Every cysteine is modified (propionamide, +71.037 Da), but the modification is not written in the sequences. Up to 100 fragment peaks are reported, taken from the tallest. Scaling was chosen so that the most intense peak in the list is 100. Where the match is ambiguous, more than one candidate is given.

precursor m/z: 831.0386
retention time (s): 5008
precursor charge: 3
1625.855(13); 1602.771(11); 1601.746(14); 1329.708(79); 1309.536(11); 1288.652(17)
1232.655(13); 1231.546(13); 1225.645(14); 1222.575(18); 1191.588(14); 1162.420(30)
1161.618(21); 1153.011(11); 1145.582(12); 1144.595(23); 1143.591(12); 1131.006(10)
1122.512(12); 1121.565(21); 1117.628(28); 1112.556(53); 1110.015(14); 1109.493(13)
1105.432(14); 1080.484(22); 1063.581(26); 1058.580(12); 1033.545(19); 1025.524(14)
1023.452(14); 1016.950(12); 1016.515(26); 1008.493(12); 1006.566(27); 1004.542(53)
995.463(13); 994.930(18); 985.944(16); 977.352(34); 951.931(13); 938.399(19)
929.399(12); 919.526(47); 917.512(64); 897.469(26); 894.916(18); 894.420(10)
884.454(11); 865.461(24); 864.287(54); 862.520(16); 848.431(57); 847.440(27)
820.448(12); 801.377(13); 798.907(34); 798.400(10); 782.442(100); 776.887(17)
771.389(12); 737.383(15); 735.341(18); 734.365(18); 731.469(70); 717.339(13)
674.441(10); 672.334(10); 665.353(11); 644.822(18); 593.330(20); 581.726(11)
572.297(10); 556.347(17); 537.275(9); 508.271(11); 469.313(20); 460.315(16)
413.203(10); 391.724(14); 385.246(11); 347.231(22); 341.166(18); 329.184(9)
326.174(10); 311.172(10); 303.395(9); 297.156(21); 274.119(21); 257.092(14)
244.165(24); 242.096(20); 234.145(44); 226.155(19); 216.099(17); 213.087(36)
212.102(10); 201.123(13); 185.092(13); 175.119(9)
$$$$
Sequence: WSWEDWSDCLSQDPESPKPK (99%)
Chemical formula: C111H155N27O37S | Theoretical neutral mass: 2490.0798 Da | Intensity explained: 21% | Bond coverage: 13 of 19 | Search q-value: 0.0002 | Protein's organism: Homo sapiens
Fragment matches: y2-H2O at 226.155, y2 at 244.165, b2 at 274.119, y7^2+ at 391.724, y4 at 469.313, y5 at 556.347, y7 at 782.442, y14^2+ at 801.377, y15^2+ at 894.420, y15^2+ M+1 at 894.916, y8 at 897.469, y16^2+ at 951.931, y9-NH3 at 1008.493, y9 at 1025.524, y18^2+ at 1109.493, y10 at 1112.556, y19^2+ at 1153.011, y11 at 1225.645, y14 at 1601.746

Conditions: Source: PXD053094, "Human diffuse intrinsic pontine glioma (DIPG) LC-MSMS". Source species: Homo sapiens. Sample details: material: anti-Flag immunoprecipitate from whole-cell lysate; extract: Flag affinity pull-down, SDS-PAGE gel bands. Proteins were subjected to digestion with trypsin. Peptides were fragmented with HCD and the spectra were recorded on Q Exactive HF.